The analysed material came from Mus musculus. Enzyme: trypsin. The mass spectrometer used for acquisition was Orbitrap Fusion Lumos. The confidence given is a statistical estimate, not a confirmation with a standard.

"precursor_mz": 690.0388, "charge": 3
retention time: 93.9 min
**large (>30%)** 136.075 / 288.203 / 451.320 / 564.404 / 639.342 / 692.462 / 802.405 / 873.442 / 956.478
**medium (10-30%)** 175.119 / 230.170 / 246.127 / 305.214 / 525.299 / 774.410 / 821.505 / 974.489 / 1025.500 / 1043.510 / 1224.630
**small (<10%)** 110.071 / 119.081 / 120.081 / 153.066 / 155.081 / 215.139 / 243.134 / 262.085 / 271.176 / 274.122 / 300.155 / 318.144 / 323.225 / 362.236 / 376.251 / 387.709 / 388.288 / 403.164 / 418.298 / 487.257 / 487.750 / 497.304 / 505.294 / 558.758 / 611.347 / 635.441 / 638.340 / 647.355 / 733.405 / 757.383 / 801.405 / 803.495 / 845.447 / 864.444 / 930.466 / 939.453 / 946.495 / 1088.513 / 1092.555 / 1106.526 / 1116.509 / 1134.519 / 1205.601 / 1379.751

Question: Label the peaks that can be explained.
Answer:
136.075,imm(Y)
215.139,int(LE-CO)
243.134,int(LE)
246.127,int(C(cam)L-CO)
262.085,int(TC(cam))
274.122,int(C(cam)L)
300.155,int(LEG)
305.214,intact tag
362.236,b_1
403.164,int(C(cam)LE)
451.320,y_1
497.304,a_2
525.299,b_2
564.404,y_2
611.347,a_3
635.441,y_3
639.342,b_3
692.462,y_4
774.410,a_4
802.405,b_4
803.495,y_5-H2O
821.505,y_5
845.447,a_5
873.442,b_5
946.495,a_6
956.478,b_6-H2O
974.489,b_6
1106.526,a_7
1116.509,b_7-H2O
1134.519,b_7

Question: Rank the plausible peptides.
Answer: (tmtpro)-GYNYATC(cam)LEGALK(tmtpro), 0.99
Probably mixed in: (tmtpro)-AEIDMLDIR, charge 2, m/z 690.38; its peaks: y_1 175.119, y_2 288.203, b_2 505.294, y_5 647.355, b_4 733.405, b_5 864.444, b_7 1092.555